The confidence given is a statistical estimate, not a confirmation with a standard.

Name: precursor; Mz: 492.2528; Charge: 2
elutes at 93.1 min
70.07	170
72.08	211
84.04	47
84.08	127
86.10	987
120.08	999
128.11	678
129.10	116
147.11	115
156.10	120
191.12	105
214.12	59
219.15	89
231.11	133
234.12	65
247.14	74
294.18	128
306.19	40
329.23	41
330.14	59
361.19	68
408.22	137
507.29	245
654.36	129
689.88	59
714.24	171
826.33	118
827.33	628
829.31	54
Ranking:
#1 (pyro)-QFAFVNFK	99%
Calculated monoisotopic mass: 982.4913 Da | Mass error: -0.2 ppm | Backbone bonds with an ion: 5 of 7 | Species: Mus musculus
Interpreted peaks: imm. V at 72.08; a1 at 84.04; imm. K-NH3 at 84.08; imm. F at 120.08; y1-H2O at 129.10; y1 at 147.11; a2 at 231.11; y2 at 294.18; b3 at 330.14; FVN internal at 361.19; y3 at 408.22; y4 at 507.29; y5 at 654.36

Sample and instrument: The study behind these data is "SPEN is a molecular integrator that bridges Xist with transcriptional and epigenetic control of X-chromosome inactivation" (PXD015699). Biological source: Mus musculus. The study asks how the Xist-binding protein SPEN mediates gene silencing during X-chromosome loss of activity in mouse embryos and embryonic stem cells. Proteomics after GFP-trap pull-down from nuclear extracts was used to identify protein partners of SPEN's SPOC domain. Experimental condition: material: nuclear extract; extract: GFP-trap immunoprecipitate. The protein sample was treated with trypsin for digestion. The instrument was Q Exactive HF-X, and the fragmentation method was HCD.